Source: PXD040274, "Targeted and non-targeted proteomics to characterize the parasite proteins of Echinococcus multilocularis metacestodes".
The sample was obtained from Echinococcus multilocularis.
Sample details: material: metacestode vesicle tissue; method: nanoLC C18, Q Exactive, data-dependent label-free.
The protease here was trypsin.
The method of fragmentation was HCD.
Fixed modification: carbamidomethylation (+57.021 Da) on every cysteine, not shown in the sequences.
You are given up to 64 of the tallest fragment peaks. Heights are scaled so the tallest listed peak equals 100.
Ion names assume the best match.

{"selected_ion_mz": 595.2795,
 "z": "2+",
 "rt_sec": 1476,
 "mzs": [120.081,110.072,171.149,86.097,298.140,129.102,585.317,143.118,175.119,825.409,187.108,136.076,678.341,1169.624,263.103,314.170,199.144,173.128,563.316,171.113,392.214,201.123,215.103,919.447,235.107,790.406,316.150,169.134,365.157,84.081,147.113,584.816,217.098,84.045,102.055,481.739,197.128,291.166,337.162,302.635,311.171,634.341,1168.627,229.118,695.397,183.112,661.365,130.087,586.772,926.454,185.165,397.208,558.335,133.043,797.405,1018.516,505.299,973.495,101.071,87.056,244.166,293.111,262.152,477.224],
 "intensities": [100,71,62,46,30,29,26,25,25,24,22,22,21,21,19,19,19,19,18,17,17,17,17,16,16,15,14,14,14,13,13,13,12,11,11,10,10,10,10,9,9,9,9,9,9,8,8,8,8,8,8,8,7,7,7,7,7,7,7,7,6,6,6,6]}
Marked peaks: 147.113 -> y1 +K, 291.166 -> y3 +GS, 392.214 -> y4 +T, 505.299 -> y5 +I, 634.341 -> y6 +E, 797.405 -> y7 +Y, 926.454 -> y8 +E, 263.103 -> b2 +FD, 129.102 -> y1-H2O, 130.087 -> y1-NH3, 235.107 -> a2, 84.045 -> E-H2O immonium, 84.081 -> K-NH3 immonium, 86.097 -> L/I immonium, 102.055 -> E immonium, 120.081 -> F immonium, 136.076 -> Y immonium
Proposed peptides:
- FDEYEITGSK selected as M+1 - strong, 90%
- (+42.01)-ANHFDTSSLR - very weak, 5%
The evidence is split between these peptides.
Formula: C53H77N11O20; Calculated monoisotopic mass: 1187.5346 Da; Explained intensity: 32%
Likely also present: VVDVTVPVNYHTGRPK (3+), giving 199.144 -> b2, 244.166 -> y2, 314.170 -> b3, 558.335 -> y5, 695.397 -> y6, 1168.627 -> y10